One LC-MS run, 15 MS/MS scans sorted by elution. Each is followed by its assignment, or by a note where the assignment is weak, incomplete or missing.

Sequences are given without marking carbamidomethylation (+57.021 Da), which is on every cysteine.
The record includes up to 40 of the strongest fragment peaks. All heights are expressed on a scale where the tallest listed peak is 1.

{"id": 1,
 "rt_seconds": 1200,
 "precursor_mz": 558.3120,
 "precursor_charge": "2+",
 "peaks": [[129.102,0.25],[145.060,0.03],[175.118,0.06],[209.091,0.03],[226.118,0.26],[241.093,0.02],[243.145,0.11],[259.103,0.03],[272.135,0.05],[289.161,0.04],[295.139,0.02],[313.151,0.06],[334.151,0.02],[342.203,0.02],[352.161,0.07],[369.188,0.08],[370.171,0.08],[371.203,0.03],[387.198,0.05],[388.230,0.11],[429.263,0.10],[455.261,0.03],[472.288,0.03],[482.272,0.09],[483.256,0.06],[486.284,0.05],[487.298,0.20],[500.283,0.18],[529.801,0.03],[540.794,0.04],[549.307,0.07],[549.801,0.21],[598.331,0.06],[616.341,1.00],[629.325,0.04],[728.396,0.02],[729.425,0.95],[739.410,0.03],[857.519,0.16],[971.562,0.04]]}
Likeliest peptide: GSNKIEVVNR, 0.99
Chemical formula: C46H82N16O16
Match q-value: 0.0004
Source protein: Hypothetical lipoprotein (Fjoh_0092, A5FNU6)
Protein positions: 97-106
Neutral mass: 1114.609 Da
Termini: one end was not made by the enzyme
Annotated peaks:
  175.118 y1
  289.161 y2
  388.230 y3
  487.298 y4
  616.341 y5
  729.425 y6
  857.519 y7
  429.263 y7++
  971.562 y8
  486.284 y8++
  529.801 y9++
  145.060 b2
  259.103 b3
  387.198 b4
  500.283 b5
  629.325 b6
  728.396 b7
  272.135 y2-NH3
  371.203 y3-NH3
  598.331 y5-H2O
  241.093 b3-H2O
  369.188 b4-H2O
  370.171 b4-NH3
  482.272 b5-H2O
  483.256 b5-NH3
  472.288 a5
  549.307 p-H2O++
  549.801 p-NH3++
  243.145 int. NK
  342.203 int. IEV

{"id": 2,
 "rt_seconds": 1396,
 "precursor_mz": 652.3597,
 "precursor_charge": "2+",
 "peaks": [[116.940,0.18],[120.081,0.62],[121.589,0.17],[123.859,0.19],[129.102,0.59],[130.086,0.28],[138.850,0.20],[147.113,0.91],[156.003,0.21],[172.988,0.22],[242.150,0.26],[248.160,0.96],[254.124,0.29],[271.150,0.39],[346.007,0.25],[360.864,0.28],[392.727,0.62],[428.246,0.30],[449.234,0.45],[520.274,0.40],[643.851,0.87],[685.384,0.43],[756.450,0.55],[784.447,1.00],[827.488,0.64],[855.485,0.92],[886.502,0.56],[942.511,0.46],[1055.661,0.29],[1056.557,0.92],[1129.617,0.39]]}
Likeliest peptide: NRFPVAVASNTK, 0.99
Chemical formula: C57H94N18O17
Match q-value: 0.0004
Source protein: Uncharacterized protein (Fjoh_0601, A5FMD1)
Protein positions: 1770-1781
Neutral mass: 1302.705 Da
Termini: one end was not made by the enzyme
Annotated peaks:
  147.113 y1
  248.160 y2
  449.234 y4
  520.274 y5
  886.502 y9
  271.150 b2
  685.384 b6
  784.447 b7
  392.727 b7++
  855.485 b8
  428.246 b8++
  942.511 b9
  1056.557 b10
  129.102 y1-H2O
  130.086 y1-NH3
  254.124 b2-NH3
  756.450 a7
  827.488 a8
  643.851 p-NH3++
  242.150 int. AVA
  120.081 Imm-F

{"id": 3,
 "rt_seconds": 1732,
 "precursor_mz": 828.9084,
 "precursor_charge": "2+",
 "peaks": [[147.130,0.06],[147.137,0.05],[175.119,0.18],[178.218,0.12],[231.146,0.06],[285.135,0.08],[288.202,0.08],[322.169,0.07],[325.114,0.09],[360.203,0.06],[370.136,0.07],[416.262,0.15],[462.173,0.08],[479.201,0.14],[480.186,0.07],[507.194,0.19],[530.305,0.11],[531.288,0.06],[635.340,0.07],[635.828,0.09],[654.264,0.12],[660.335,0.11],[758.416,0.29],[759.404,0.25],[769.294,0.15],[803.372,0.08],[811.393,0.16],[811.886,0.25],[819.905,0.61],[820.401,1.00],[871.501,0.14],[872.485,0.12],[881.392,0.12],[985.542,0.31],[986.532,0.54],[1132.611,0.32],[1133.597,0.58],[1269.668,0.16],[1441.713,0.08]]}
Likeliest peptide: QSGNHFNIVEN[+0.9840]QLR, 0.60; else QSGN[+0.9840]HFNIVENQLR, 0.30; else QSGNHFN[+0.9840]IVENQLR, 0.05
Localization is not certain.
Source protein: Triosephosphate isomerase (tpiA, A5FE44)
Protein positions: 135-148
Neutral mass: 1655.802 Da
Annotated peaks, assuming the first:
  175.119 y1
  288.202 y2
  416.262 y3
  531.288 y4
  660.335 y5
  759.404 y6
  872.485 y7
  986.532 y8
  1133.597 y9
  635.828 y10++
  1441.713 y12
  370.136 b4-NH3
  507.194 b5-NH3
  654.264 b6-NH3
  881.392 b8-NH3
  819.905 p-H2O++
  820.401 p-NH3++
  285.135 int. HF

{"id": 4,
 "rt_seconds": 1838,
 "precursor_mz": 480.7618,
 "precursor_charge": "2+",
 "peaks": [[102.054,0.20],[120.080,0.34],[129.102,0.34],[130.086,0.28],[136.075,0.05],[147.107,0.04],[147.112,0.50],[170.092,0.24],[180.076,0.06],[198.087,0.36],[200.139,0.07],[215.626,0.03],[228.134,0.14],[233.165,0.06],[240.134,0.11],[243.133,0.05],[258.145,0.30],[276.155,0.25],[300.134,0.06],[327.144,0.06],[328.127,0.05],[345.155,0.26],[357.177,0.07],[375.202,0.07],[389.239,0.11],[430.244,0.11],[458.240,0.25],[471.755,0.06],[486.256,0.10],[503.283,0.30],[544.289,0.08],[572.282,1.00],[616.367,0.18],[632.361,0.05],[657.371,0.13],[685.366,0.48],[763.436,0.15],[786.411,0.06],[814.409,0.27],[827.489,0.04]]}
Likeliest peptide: QS[-18.0106]FLNLEK, 0.90
Chemical formula: C44H69N11O13
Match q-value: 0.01
Source protein: Uncharacterized protein (Fjoh_2067, A5FI73)
Protein positions: 875-882
Neutral mass: 959.509 Da
Annotated peaks:
  147.112 y1
  276.155 y2
  389.239 y3
  503.283 y4
  616.367 y5
  763.436 y6
  198.087 b2
  345.155 b3
  458.240 b4
  572.282 b5
  685.366 b6
  814.409 b7
  129.102 y1-H2O
  130.086 y1-NH3
  258.145 y2-H2O
  486.256 y4-NH3
  180.076 b2-H2O
  327.144 b3-H2O
  328.127 b3-NH3
  170.092 a2
  430.244 a4
  544.289 a5
  657.371 a6
  786.411 a7
  471.755 p-H2O++
  200.139 int. LN-CO
  228.134 int. LN
  243.133 int. LE
  357.177 int. NLE
  375.202 int. FLN
  102.054 Imm-E
  120.080 Imm-F

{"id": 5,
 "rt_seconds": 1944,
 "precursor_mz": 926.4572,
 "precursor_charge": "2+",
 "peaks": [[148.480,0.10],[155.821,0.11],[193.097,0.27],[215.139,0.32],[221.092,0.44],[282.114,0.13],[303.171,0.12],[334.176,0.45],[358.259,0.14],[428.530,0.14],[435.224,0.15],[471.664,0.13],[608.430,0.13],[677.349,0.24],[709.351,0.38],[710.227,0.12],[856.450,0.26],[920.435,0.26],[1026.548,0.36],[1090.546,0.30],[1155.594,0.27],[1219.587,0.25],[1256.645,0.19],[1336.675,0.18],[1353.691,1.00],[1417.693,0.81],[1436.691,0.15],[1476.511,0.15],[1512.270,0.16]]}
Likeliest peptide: GYLTPTEGINAM[+15.9949]HYLR, 0.85; else something else, 0.15
Chemical formula: C82H126N22O25S
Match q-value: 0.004
Source protein: Chitinase ChiA (chiA, A5FB63)
Protein positions: 1415-1430
Neutral mass: 1850.900 Da
Termini: one end was not made by the enzyme
Annotated peaks:
  920.435 y7
  1090.546 y9
  1219.587 y10
  1417.693 y12
  709.351 y12++
  221.092 b2
  334.176 b3
  435.224 b4
  1026.548 y9-CH4SO
  1155.594 y10-CH4SO
  1256.645 y11-CH4SO
  1353.691 y12-CH4SO
  677.349 y12-CH4SO++
  193.097 a2
  215.139 int. LT

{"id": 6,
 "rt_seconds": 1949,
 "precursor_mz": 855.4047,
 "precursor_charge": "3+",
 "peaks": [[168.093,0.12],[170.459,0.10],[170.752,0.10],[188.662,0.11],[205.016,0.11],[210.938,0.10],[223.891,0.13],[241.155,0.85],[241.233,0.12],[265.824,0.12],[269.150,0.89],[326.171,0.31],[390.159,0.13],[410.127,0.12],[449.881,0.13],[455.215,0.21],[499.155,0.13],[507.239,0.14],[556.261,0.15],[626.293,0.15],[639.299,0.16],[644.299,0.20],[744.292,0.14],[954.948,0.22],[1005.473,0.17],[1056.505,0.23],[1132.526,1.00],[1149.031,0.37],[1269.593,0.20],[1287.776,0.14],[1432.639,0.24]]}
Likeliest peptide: [+26.0157]-IEGETTYAIQYHPEVYHSTDGK, 0.40; else something else, 0.60
Neutral mass: 2563.192 Da
Annotated peaks:
  507.239 y5
  644.299 y6
  1132.526 y10
  1269.593 y11
  1432.639 y12
  269.150 b2
  326.171 b3
  455.215 b4
  556.261 b5
  626.293 y6-H2O
  639.299 b6-H2O
  241.155 a2

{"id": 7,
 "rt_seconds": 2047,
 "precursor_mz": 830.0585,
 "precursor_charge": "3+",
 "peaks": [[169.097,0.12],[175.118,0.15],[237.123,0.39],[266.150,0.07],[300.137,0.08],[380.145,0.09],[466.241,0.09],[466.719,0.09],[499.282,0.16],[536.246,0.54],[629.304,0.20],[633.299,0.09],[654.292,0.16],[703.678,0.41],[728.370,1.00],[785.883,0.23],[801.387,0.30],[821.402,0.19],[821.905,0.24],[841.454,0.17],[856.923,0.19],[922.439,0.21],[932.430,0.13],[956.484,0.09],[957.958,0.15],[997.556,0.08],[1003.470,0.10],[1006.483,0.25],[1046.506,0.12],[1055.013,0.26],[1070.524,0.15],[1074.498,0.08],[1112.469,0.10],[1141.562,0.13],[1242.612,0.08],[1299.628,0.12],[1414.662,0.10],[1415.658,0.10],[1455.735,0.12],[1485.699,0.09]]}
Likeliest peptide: TYDPPAMAAN[+0.9840]GTANDIVYQYRR, 0.90
Chemical formula: C108H162N30O36S
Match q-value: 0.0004
Source protein: RemA (remA, A5FLS4)
Protein positions: 562-583
Neutral mass: 2487.154 Da
Annotated peaks:
  175.118 y1
  997.556 y7
  499.282 y7++
  1455.735 y12
  728.370 y12++
  785.883 y13++
  821.402 y14++
  856.923 y15++
  922.439 y16++
  957.958 y17++
  1006.483 y18++
  1055.013 y19++
  703.678 y19+++
  380.145 b3
  1046.506 y19-NH3++
  237.123 a2
  169.097 int. PA
  266.150 int. PPA
  300.137 int. PAM
  821.905 y14++ iso1

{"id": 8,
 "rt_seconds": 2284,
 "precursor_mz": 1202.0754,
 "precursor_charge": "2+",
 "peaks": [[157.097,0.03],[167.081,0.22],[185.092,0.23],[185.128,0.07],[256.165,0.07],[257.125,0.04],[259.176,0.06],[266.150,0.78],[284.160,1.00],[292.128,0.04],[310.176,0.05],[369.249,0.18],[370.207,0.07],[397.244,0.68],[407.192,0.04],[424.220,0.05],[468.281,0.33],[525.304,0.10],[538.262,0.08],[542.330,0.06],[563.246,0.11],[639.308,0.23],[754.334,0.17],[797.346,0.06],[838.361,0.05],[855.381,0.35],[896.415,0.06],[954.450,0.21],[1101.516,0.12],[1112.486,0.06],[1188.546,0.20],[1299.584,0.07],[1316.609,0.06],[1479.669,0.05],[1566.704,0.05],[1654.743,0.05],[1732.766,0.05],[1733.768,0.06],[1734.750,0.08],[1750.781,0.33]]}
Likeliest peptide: [+26.0157]-ASVIAGQPSSYQSFVTDTNNYK, 0.90
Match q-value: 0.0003
Source protein: Endonuclease/exonuclease/phosphatase (Fjoh_0074, A5FNW0)
Protein positions: 946-967
Neutral mass: 2402.136 Da
Annotated peaks:
  310.176 y2
  424.220 y3
  538.262 y4
  639.308 y5
  754.334 y6
  855.381 y7
  954.450 y8
  1101.516 y9
  1188.546 y10
  1316.609 y11
  1479.669 y12
  1566.704 y13
  1750.781 y15
  185.092 b2
  284.160 b3
  397.244 b4
  468.281 b5
  525.304 b6
  407.192 y3-NH3
  838.361 y7-NH3
  1299.584 y11-NH3
  1732.766 y15-H2O
  1733.768 y15-NH3
  167.081 b2-H2O
  266.150 b3-H2O
  157.097 a2
  256.165 a3
  369.249 a4
  185.128 int. IA
  257.125 int. AGQ
  292.128 int. YQ
  370.207 int. IAGQ
  563.246 int. PSSYQ

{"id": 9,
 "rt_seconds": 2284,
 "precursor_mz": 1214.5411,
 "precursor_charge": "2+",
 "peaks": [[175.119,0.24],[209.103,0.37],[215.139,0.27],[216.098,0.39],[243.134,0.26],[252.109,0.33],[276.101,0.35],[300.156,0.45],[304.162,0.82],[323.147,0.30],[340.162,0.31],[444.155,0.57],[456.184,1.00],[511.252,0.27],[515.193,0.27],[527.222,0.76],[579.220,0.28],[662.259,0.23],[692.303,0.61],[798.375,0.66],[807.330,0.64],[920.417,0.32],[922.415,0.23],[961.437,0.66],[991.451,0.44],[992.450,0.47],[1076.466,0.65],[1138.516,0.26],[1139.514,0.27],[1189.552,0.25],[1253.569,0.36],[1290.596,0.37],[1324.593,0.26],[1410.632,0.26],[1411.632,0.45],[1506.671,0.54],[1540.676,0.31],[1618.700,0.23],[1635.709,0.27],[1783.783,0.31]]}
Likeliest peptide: IEGAGM[+15.9949]AFESETIDYGTIAHNAD, 0.90
Chemical formula: C103H154N26O40S
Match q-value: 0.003
Source protein: DUF1573 domain-containing protein (Fjoh_1722, A5FJ62)
Protein positions: 36-58
Neutral mass: 2427.068 Da
Termini: one end was not made by the enzyme
Annotated peaks:
  456.184 y4
  527.222 y5
  798.375 y8
  961.437 y9
  1076.466 y10
  1189.552 y11
  1290.596 y12
  1506.671 y14
  1635.709 y15
  243.134 b2
  300.156 b3
  1618.700 y15-NH3
  511.252 b6-CH4SO
  215.139 a2
  209.103 int. AH
  252.109 int. HN
  276.101 int. AGM[+15.9949]
  323.147 int. AHN

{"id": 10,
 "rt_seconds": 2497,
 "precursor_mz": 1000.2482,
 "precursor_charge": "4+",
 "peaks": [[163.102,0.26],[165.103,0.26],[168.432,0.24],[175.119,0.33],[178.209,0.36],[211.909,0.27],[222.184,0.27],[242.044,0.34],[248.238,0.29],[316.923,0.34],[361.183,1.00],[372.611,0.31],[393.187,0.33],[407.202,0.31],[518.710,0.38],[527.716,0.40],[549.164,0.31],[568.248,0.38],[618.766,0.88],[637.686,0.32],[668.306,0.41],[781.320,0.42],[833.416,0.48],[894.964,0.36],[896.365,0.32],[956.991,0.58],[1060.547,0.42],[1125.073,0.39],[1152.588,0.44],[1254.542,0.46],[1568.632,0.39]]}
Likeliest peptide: ERHNEDGSELSVLNLGPTHPATHGIFQNILLMDGER isolated at M+1, 0.60; else something else, 0.40
Neutral mass: 3996.964 Da (M+1 peak)
Annotated peaks:
  175.119 y1
  361.183 y3
  833.416 y7
  1060.547 y9
  1152.588 y21++
  781.320 b6
  527.716 b9++
  1254.542 b11
  518.710 b9-H2O++
  618.766 b11-H2O++
  668.306 b12-H2O++
  393.187 int. GPTH
  407.202 int. THPA

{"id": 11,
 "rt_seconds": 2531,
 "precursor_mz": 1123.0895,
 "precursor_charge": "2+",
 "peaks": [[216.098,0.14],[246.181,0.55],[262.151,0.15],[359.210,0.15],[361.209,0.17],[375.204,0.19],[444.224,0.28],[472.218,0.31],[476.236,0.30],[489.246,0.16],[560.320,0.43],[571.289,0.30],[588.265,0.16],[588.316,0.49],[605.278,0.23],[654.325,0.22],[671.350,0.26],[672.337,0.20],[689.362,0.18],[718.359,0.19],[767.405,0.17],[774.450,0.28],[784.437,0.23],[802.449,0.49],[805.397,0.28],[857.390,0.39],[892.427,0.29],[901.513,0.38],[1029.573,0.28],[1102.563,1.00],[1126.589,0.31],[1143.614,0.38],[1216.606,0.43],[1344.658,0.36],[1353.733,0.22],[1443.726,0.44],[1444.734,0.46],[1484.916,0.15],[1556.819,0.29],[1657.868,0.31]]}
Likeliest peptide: [+26.0157]-KGYNVTIVQNPLSSLEDDVK, 0.90
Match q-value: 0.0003
Source protein: AB hydrolase-1 domain-containing protein (Fjoh_4027, A5FCM6)
Protein positions: 58-77
Neutral mass: 2244.164 Da
Annotated peaks:
  246.181 y2
  361.209 y3
  476.236 y4
  605.278 y5
  718.359 y6
  805.397 y7
  892.427 y8
  1102.563 y10
  1216.606 y11
  1344.658 y12
  1443.726 y13
  1556.819 y14
  1657.868 y15
  375.204 b3
  489.246 b4
  588.316 b5
  689.362 b6
  802.449 b7
  901.513 b8
  1029.573 b9
  1143.614 b10
  472.218 b4-NH3
  571.289 b5-NH3
  671.350 b6-H2O
  672.337 b6-NH3
  784.437 b7-H2O
  1126.589 b10-NH3
  560.320 a5
  774.450 a7
  1444.734 y13 iso1

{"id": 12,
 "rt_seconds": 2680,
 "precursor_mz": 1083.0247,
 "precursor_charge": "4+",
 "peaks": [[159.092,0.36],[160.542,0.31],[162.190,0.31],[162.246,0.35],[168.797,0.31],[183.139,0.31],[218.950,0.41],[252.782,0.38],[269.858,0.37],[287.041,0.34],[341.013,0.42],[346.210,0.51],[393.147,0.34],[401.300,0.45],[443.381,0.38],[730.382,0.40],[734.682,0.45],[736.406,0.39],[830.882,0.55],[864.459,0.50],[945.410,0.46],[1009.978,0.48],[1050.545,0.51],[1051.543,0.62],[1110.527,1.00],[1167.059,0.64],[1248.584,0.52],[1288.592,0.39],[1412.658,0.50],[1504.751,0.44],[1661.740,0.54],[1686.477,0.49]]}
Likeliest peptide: DAN[+0.9840]HNDKDKHELGWPFISNIYITDPANTAWQNYLAQK, 0.35; else DANHN[+0.9840]DKDKHELGWPFISNIYITDPANTAWQNYLAQK, 0.35; else DANHNDKDKHELGWPFISN[+0.9840]IYITDPANTAWQNYLAQK, 0.05; else something else, 0.25
Localization is not certain.
Neutral mass: 4328.070 Da
Annotated peaks, assuming the first:
  346.210 y3
  736.406 y6
  864.459 y7
  1050.545 y8
  1504.751 y13
  1661.740 b14
  1009.978 b17++
  1110.527 b19++
  1167.059 b20++
  1248.584 b21++
  159.092 Imm-W
  1051.543 y8 iso1

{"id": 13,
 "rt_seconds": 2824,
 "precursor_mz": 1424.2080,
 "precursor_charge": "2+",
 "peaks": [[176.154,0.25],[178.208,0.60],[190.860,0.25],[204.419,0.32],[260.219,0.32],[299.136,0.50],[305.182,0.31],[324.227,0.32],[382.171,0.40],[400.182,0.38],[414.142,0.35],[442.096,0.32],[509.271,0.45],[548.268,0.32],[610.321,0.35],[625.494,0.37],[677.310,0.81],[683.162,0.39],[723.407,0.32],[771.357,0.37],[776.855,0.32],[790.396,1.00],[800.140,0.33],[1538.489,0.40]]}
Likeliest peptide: TPNSPIITIVDNFNTDNSIIENEGTK isolated at M+1, 0.90
Chemical formula: C122H196N32O46
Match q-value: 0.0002
Source protein: prolyl oligopeptidase (Fjoh_1313, A5FKD2)
Protein positions: 276-301
Neutral mass: 2846.401 Da (M+1 peak)
Annotated peaks:
  305.182 y3
  548.268 y5
  677.310 y6
  790.396 y7
  400.182 b4
  610.321 b6
  723.407 b7
  382.171 b4-H2O
  299.136 int. PNS
  324.227 int. PII
  509.271 int. PNSPI

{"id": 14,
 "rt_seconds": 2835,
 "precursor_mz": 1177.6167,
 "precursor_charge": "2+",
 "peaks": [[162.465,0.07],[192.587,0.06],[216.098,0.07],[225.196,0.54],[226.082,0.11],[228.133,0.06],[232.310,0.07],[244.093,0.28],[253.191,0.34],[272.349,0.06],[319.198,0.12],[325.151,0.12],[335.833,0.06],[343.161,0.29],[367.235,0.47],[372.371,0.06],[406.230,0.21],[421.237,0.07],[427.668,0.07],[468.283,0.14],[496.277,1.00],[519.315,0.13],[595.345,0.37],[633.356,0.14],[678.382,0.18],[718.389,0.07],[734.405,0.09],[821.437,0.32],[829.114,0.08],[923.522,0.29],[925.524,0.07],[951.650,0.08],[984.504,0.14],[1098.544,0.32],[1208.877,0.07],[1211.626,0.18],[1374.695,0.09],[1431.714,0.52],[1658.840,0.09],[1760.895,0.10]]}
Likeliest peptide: [+26.0157]-LINEVTNIGYINYSTNLSTAK, 0.90
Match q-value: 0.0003
Source protein: DUF5977 domain-containing protein (Fjoh_2055, A5FI79)
Protein positions: 261-281
Neutral mass: 2353.219 Da
Annotated peaks:
  319.198 y3
  406.230 y4
  519.315 y5
  633.356 y6
  734.405 y7
  821.437 y8
  984.504 y9
  1098.544 y10
  1211.626 y11
  1374.695 y12
  1431.714 y13
  1658.840 y15
  253.191 b2
  367.235 b3
  496.277 b4
  595.345 b5
  923.522 b8
  678.382 b6-H2O
  225.196 a2
  468.283 a4
  216.098 int. TN
  226.082 int. NE-H2O
  228.133 int. IN
  244.093 int. NE
  325.151 int. NEV-H2O
  343.161 int. NEV

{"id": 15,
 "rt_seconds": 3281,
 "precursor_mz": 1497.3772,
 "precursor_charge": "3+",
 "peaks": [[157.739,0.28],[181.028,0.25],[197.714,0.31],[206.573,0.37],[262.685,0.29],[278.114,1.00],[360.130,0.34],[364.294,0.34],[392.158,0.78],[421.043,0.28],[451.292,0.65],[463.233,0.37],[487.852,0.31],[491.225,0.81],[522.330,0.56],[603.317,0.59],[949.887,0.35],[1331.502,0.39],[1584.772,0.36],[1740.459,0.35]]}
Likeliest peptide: YNNVMPAQNLSDDEIANVLTYIYN[+0.9840]SWGNNKTEITPEMVK, 0.10; else YNNVMPAQNLSDDEIAN[+0.9840]VLTYIYNSWGNNKTEITPEMVK, 0.10; else YNNVMPAQNLSDDEIANVLTYIYNSWGNN[+0.9840]KTEITPEMVK, 0.10; else YNNVMPAQNLSDDEIANVLTYIYNSWGN[+0.9840]NKTEITPEMVK, 0.10; else something else, 0.60
Neutral mass: 4489.110 Da
Annotated peaks, assuming the first:
  603.317 y5
  278.114 b2
  392.158 b3
  491.225 b4
  463.233 a4

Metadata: Taxonomy: Flavobacterium johnsoniae UW101. Sample details: strain: UW101; extract: SDS-PAGE gel bands, trypsin digest. enzyme=trypsin. The measurements were made on Orbitrap Fusion Lumos.